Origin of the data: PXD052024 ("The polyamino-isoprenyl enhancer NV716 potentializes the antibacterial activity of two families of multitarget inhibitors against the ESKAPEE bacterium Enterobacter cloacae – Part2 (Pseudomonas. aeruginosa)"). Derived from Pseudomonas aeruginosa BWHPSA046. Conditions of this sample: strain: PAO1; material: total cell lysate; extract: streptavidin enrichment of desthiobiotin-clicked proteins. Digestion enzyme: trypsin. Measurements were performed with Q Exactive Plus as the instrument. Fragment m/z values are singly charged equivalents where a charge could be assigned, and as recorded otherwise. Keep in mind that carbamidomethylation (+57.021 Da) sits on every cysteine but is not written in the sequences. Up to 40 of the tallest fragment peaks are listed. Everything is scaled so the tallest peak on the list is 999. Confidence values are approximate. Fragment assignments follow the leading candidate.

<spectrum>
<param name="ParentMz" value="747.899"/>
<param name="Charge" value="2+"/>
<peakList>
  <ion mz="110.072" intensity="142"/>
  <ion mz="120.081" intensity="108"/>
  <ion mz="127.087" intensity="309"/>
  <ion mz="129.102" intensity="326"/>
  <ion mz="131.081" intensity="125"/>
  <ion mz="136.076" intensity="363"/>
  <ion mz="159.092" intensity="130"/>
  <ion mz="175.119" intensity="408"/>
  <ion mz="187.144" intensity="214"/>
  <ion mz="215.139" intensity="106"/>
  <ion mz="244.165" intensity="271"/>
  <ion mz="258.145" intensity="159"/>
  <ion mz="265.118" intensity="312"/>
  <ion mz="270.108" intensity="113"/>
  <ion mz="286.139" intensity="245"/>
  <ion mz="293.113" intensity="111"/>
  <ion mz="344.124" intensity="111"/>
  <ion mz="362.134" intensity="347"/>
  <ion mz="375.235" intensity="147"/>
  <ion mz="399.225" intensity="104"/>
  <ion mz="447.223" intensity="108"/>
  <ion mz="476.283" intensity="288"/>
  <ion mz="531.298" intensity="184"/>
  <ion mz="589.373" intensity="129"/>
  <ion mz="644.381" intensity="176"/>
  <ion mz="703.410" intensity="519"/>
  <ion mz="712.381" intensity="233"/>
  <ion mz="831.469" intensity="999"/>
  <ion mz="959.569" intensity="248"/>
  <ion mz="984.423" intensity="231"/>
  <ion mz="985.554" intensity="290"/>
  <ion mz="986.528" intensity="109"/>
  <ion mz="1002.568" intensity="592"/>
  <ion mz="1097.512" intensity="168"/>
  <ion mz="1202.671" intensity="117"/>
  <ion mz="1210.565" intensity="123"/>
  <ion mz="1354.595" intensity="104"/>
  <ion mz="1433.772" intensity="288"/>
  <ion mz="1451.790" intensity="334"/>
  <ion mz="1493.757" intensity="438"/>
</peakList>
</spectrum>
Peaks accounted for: y(7)+ 831.469 | y(8)+ 1002.568 | y(6)+ 703.410 | y(1)+ 175.119 | immonium Y 136.076 | b(3)-H2O+ 362.134 | a(2)+ 265.118 | y(4)+ 476.283 | int. LT-CO 187.144 | y(3)+ 375.235 | y(5)+ 589.373 | b(2)+ 293.113 | int. LT 215.139
Rank 1: EYSIK[Carbamyl]QNLTTVR
Chance of being right: 0.90
Chemical formula: C64H107N19O22; Cleavages seen: 8 of 11; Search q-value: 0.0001; Protein match: Protein translocase subunit SecD (secD, Q9HXI1); Location: 227-238; Protein's organism: Pseudomonas aeruginosa